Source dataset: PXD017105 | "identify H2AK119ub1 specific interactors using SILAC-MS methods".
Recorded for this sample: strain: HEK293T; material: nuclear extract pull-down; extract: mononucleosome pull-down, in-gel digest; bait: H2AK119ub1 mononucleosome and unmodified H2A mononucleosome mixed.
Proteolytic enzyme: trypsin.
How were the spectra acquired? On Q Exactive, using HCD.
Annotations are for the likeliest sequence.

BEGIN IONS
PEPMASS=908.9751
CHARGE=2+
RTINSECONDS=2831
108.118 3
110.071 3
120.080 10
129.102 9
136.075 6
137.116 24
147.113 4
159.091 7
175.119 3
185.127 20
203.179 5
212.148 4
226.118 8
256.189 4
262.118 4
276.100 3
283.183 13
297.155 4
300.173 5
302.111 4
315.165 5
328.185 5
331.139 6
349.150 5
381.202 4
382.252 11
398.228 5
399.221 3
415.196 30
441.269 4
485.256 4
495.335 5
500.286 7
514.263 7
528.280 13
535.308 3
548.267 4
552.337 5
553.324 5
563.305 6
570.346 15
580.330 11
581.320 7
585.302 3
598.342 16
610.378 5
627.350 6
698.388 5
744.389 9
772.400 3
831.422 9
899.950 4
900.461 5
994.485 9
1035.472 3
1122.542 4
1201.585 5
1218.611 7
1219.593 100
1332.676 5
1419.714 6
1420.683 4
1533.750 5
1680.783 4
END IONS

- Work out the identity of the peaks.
  1219.593 y10; 185.127 y1; 598.342 b5; 570.346 a5; 580.330 b5-H2O; 120.080 immonium F; 831.422 y7; 744.389 y6; 994.485 y8; 226.118 int. PQ; 581.320 b5-NH3; 1419.714 y12; 331.139 int. FNS-H2O; 136.075 immonium Y; 900.461 p-NH3^2; 349.150 int. FNS; 398.228 b3; 1533.750 y13; 1201.585 y10-H2O; 1332.676 y11; 315.165 int. NSL; 1122.542 y9; 262.118 int. FN; 381.202 b3-NH3; 256.189 a2; 548.267 y4; 485.256 b4; 297.155 int. NSL-H2O

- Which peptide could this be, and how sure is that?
  K(+8)FNSLPQYSPVTFDR(+10)
Conf.: 0.99
Other candidates: none

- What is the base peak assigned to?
  For m/z 1219.593, the assignment is y10: the last 10 residues (PQYSPVTFDR), charge 1+.

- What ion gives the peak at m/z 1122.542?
  The identity of the m/z 1122.542 peak is y9: the last 9 residues (QYSPVTFDR), charge 1+.

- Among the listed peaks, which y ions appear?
  y1, y4, y6, y7, y8, y9, y10, y11, y12 and y13.

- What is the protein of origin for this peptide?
  HMG box transcription factor BBX (BBX, Q8WY36), residues 696 to 710.